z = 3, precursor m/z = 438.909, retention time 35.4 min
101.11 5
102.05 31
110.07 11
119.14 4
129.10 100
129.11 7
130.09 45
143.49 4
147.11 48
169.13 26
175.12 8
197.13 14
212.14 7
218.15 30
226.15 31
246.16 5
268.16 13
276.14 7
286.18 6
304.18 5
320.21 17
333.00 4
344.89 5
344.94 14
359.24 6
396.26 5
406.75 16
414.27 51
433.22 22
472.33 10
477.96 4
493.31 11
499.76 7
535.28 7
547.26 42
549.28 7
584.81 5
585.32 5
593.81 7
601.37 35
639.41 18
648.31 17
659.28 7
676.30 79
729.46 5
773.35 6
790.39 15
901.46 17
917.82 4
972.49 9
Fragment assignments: 147.11 = y_1+ +K; 218.15 = y_2+ +A; 414.27 = y_4+ +PV; 639.41 = y_6+ +PK; 320.21 = y_6++; 304.18 = b_2+ +RF; 433.22 = b_3+ +E; 547.26 = b_4+ +N; 676.30 = b_5+ +E; 773.35 = b_6+ +P; 901.46 = b_7+ +K; 499.76 = b_8++ +P; 549.28 = b_9++ +V; 584.81 = b_10++ +A; 129.10 = y_1-H2O+; 130.09 = y_1-NH3+; 396.26 = y_4-H2O+; 659.28 = b_5-NH3+; 129.11 = a_1+; 648.31 = a_5+; 169.13 = PV-CO internal; 197.13 = PV internal; 226.15 = PK internal; 268.16 = PVA internal; 493.31 = PKPVA internal; 101.11 = K immonium; 102.05 = E immonium; 585.32 = b_10++ isotope
Peptide: RFENEPKPVAK [near certain]
Mods: none
Formula: C59H95N17O17
Explained intensity: 78%
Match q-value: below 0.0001
Measured neutral mass: 1313.705 Da
Order not fixed by the main ion series: R1-F2

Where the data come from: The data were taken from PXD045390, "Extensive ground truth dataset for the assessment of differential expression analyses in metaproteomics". A ground-truth metaproteomics dataset built to benchmark statistical methods for differential protein abundance. Six microbes were grown in biological quadruplicate under one or two conditions (temperature, light, medium, or closely related strains) and their peptides were mixed at defined ratios into three background matrices (mouse feces, sterile corn root, gnotobiotic mouse feces), giving 13 mixes of different complexity in quadruplicate; pure cultures were also measured. Peptides were produced with trypsin as the protease. Run on Orbitrap Exploris 480, fragmented with HCD.